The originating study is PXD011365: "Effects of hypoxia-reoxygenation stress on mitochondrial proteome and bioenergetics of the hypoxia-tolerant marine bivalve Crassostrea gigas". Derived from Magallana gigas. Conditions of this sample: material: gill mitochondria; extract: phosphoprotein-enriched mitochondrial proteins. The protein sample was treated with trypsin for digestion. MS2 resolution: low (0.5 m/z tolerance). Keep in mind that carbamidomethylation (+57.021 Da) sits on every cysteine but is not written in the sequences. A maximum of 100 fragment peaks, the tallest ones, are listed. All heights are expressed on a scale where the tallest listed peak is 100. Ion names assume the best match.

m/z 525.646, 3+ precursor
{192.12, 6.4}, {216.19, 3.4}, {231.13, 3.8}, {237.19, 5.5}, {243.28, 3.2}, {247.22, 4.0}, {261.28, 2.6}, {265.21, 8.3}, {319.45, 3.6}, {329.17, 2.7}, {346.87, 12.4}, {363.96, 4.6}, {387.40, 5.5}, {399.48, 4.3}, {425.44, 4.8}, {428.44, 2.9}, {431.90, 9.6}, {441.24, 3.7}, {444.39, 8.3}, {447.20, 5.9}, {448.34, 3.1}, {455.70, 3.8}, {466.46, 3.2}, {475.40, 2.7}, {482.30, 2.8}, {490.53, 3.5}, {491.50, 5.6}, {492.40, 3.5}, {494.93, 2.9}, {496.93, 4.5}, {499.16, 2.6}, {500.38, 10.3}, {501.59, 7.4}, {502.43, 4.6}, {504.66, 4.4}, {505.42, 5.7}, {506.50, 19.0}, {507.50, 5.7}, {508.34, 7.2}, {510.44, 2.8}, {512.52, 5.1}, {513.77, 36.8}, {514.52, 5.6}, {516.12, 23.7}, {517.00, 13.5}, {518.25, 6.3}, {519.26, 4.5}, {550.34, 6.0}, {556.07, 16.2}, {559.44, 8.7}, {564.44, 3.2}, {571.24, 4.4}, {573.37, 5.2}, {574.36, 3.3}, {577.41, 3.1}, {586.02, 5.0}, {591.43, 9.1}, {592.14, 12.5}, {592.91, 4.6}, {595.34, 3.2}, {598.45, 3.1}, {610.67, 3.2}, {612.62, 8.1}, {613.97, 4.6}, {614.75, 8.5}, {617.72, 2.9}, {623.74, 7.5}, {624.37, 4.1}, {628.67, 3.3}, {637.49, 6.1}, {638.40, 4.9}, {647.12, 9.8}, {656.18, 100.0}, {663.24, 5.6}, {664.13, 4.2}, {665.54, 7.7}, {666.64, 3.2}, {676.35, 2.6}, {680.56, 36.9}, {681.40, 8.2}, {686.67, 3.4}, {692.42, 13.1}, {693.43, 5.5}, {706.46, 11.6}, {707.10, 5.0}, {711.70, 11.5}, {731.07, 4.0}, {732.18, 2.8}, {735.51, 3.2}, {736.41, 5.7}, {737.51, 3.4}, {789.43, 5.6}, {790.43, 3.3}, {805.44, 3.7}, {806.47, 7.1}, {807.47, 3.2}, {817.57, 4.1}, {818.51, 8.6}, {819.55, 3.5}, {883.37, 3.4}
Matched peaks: y5 at 598.45, y9(2+) at 506.50, y10(2+) at 556.07, y11(2+) at 612.62, y12(2+) at 656.18, y13(2+) at 706.46, b2 at 265.21
Leading candidate: YTSLVTLAKPNLVR
Reliability: 99%
Elemental formula: C72H123N19O20
Calculated mass: 1573.9192 Da
Matched intensity: 23%
Backbone bonds with an ion: 6 of 13
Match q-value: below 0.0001
Neutral mass: 1573.916 Da
Order taken from the database: T6-K9, P10-R14